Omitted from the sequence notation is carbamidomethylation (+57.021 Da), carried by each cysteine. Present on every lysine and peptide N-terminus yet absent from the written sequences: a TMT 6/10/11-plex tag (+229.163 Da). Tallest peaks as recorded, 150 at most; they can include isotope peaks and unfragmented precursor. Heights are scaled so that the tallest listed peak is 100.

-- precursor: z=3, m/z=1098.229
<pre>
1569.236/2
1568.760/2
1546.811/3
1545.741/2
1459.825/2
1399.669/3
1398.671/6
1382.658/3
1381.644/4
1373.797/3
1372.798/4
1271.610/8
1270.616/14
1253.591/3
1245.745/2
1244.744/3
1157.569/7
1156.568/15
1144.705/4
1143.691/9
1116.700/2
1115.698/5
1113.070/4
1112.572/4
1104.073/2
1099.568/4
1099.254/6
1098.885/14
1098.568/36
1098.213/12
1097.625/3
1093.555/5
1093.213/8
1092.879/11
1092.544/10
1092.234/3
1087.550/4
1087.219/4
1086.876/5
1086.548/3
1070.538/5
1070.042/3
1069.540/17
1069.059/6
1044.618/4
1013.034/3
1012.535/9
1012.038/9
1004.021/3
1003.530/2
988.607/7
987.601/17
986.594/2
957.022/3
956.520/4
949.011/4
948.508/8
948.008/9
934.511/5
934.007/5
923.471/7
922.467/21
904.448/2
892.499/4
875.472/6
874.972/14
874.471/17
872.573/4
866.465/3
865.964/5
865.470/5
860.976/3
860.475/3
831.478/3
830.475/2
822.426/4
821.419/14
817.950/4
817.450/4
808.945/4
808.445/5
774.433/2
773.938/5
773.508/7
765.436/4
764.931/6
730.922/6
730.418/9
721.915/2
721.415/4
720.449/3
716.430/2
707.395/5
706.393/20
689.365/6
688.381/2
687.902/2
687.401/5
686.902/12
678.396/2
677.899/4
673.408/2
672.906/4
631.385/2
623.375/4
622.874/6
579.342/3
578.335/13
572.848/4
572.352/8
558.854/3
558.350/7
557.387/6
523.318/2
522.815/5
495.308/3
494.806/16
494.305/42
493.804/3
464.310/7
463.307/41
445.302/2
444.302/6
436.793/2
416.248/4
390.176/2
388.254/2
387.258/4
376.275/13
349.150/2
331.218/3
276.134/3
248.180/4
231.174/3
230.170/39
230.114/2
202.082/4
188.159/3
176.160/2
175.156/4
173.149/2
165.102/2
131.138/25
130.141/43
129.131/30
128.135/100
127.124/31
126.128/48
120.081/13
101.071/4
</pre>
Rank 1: WKVDGVTQSSSNFQNSFTDQDSK
P(correct): 0.99
Other candidates: none in contention
Mods: only the fixed ones; Molecular formula: C135[13C]12H225N34[15N]3O48; Bond coverage: 22 of 22; Neutral mass: 3291.665 Da; Stretches of unproven order: none
Peak annotations: 376.275 is y(1); 463.307 is y(2); 578.335 is y(3); 706.393 is y(4); 821.419 is y(5); 922.467 is y(6); 1069.540 is y(7); 1156.568 is y(8); 1270.616 is y(9); 1398.671 is y(10); 1545.741 is y(11); 416.248 is b(1); 773.508 is b(2); 387.258 is b(2)++; 872.573 is b(3); 436.793 is b(3)++; 987.601 is b(4); 494.305 is b(4)++; 1044.618 is b(5); 522.815 is b(5)++; 1143.691 is b(6); 572.352 is b(6)++; 1244.744 is b(7); 622.874 is b(7)++; 1372.798 is b(8); 686.902 is b(8)++; 1459.825 is b(9); 730.418 is b(9)++; 773.938 is b(10)++; 817.450 is b(11)++; 874.471 is b(12)++; 948.008 is b(13)++; 1012.038 is b(14)++; 1069.059 is b(15)++; 1112.572 is b(16)++; 688.381 is y(4)-H2O; 689.365 is y(4)-NH3; 904.448 is y(6)-H2O; 1253.591 is y(9)-NH3; 1381.644 is y(10)-NH3; 677.899 is b(8)-H2O++; 721.415 is b(9)-H2O++; 764.931 is b(10)-H2O++; 808.445 is b(11)-H2O++; 865.470 is b(12)-H2O++; 1003.530 is b(14)-NH3++; 388.254 is a(1); 1115.698 is a(6); 1092.234 is precursor-H2O+++; 1092.544 is precursor-NH3+++; 202.082 is internal SN; 230.114 is internal TQ; 276.134 is internal FQ; 349.150 is internal SNF; 390.176 is internal NFQ; 101.071 is imm Q; 120.081 is imm F; 230.170 is tag ion; 126.128 is tag reporter; 127.124 is tag reporter; 128.135 is tag reporter; 129.131 is tag reporter; 130.141 is tag reporter; 131.138 is tag reporter; 231.174 is tag ion 13C; 464.310 is y(2) 13C; 494.806 is b(4)++ 13C; 495.308 is b(4)++ 13C2; 523.318 is b(5)++ 13C; 572.848 is b(6)++ 13C; 579.342 is y(3) 13C; 623.375 is b(7)++ 13C; 678.396 is b(8)-H2O++ 13C; 687.401 is b(8)++ 13C; 687.902 is b(8)++ 13C2; 707.395 is y(4) 13C; 721.915 is b(9)-H2O++ 13C; 730.922 is b(9)++ 13C; 765.436 is b(10)-H2O++ 13C; 774.433 is b(10)++ 13C; 808.945 is b(11)-H2O++ 13C; 817.950 is b(11)++ 13C; 822.426 is y(5) 13C; 874.972 is b(12)++ 13C; 875.472 is b(12)++ 13C2; 923.471 is y(6) 13C; 948.508 is b(13)++ 13C; 949.011 is b(13)++ 13C2; 988.607 is b(4) 13C; 1012.535 is b(14)++ 13C; 1013.034 is b(14)++ 13C2; 1070.538 is y(7) 13C; 1092.879 is precursor-NH3+++ 13C; 1093.213 is precursor-NH3+++ 13C2; 1093.555 is precursor-NH3+++ 13C3; 1113.070 is b(16)++ 13C; 1116.700 is a(6) 13C; 1157.569 is y(8) 13C; 1245.745 is b(7) 13C; 1271.610 is y(9) 13C; 1373.797 is b(8) 13C; 1382.658 is y(10)-NH3 13C; 1399.669 is y(10) 13C

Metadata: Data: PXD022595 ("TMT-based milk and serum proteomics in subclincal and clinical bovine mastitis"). Source organism: Bos taurus. Naturally occurring bovine mastitis was studied by quantifying milk and serum proteome changes in healthy cows, cows with subclinical mastitis and cows with clinical mastitis. Samples from individual cows were TMT sixplex labelled together with a pooled internal standard and analysed by shotgun LC-MS/MS; these runs are the serum sets. Recorded for this sample: material: serum. Cleavage enzyme: trypsin. Mass spectrometer: Q Exactive.